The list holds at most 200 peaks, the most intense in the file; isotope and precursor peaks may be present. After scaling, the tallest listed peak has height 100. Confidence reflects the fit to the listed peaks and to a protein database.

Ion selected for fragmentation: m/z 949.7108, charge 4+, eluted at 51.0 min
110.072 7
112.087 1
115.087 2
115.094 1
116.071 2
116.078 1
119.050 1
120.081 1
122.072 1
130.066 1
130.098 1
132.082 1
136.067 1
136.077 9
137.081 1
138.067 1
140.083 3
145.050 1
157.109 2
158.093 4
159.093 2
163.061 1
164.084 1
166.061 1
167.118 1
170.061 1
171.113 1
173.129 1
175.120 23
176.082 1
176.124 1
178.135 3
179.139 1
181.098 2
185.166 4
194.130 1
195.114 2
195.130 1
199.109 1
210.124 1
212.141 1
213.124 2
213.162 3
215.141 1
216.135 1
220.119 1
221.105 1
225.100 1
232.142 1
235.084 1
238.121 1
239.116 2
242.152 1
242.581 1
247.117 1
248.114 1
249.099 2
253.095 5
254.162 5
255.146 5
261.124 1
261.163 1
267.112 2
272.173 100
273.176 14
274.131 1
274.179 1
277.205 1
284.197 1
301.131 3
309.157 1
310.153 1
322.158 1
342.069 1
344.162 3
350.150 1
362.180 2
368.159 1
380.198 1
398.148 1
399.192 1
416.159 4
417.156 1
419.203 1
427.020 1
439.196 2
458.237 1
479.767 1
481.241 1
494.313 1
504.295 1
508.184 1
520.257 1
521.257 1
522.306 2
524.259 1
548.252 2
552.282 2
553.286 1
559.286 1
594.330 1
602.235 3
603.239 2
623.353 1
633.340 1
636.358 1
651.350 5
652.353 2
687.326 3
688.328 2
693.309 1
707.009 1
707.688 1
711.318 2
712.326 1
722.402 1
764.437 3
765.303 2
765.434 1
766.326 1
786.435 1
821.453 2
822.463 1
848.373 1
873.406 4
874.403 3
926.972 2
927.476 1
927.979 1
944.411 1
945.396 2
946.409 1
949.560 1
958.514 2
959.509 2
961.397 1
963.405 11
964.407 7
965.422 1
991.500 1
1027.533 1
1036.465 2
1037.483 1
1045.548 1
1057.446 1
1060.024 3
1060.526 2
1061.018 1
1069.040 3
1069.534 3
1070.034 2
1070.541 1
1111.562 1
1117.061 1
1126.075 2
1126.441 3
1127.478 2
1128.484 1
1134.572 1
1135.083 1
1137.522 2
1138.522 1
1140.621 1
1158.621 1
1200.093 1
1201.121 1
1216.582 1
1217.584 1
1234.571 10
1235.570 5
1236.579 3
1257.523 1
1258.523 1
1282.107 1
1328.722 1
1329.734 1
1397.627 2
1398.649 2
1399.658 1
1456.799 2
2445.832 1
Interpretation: LVATHEIGHSLGLQHSGN(+0.98)QSSIMYPTYWYHDPR (prob. 80%); else LVATHEIGHSLGLQHSGNQ(+0.98)SSIMYPTYWYHDPR (prob. 10%); else LVATHEIGHSLGLQ(+0.98)HSGNQSSIMYPTYWYHDPR (prob. 5%)
The peaks do not settle the modification site.
Protein match: Matrix metalloproteinase-26 (MMP26, Q9NRE1) | Location: 204-236 | Measured neutral mass: 3794.814 Da
Interpreted peaks for the leading candidate: 110.072 (imm H); 112.087 (imm R-NH3); 136.077 (imm Y); 137.081 (imm Y+i); 157.109 (y1-H2O); 158.093 (y1-NH3); 159.093 (imm W); 171.113 (internal VA); 175.120 (y1); 176.124 (y1+i); 181.098 (internal PT-H2O); 185.166 (a2); 199.109 (internal PT); 213.162 (b2); 221.105 (internal TH-H2O); 225.100 (internal HS); 239.116 (internal TH); 242.152 (internal LQ); 249.099 (internal HE-H2O); 253.095 (internal HD); 254.162 (y2-H2O); 255.146 (y2-NH3); 261.124 (internal YP); 267.112 (internal HE); 272.173 (y2); 273.176 (y2+i); 274.179 (y2+2i); 284.197 (b3); 301.131 (internal YH); 310.153 (internal ATH); 322.158 (internal YW-CO); 344.162 (y5^2); 350.150 (internal YW); 368.159 (internal THE); 380.198 (internal HEI); 416.159 (internal YHD); 439.196 (internal ATHE); 479.767 (b9^2); 481.241 (internal THEI); 494.313 (a5); 504.295 (b5-H2O); 522.306 (b5); 524.259 (y4); 548.252 (internal PTYW); 602.235 (internal WYHD); 603.239 (internal WYHD+i); 623.353 (a6); 633.340 (b6-H2O); 651.350 (b6); 652.353 (b6+i); 687.326 (y5); 688.328 (y5+i); 711.318 (internal PTYWY); 712.326 (internal PTYWY+i); 764.437 (b7); 765.434 (b7+i); 821.453 (b8); 822.463 (b8+i); 848.373 (internal PTYWYH); 873.406 (y6); 874.403 (y6+i); 926.972 (b18^2); 927.476 (b18^2+i); 927.979 (b18^2+2i); 958.514 (b9); 959.509 (b9+i); 1027.533 (b10-H2O); 1036.465 (y7); 1045.548 (b10); 1069.040 (b21-H2O^2); 1069.534 (b21-H2O^2+i); 1070.034 (b21-H2O^2+2i); 1070.541 (b21-H2O^2+3i); 1126.075 (b22-NH3^2); 1134.572 (b22^2); 1135.083 (b22^2+i); 1137.522 (y8); 1138.522 (y8+i); 1140.621 (b11-H2O); 1158.621 (b11); 1200.093 (b23^2); 1234.571 (y9); 1235.570 (y9+i); 1236.579 (y9+2i); 1328.722 (b13); 1329.734 (b13+i); 1397.627 (y10); 1456.799 (b14)

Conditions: Sample organism: Homo sapiens. The spectra were recorded with HCD fragmentation.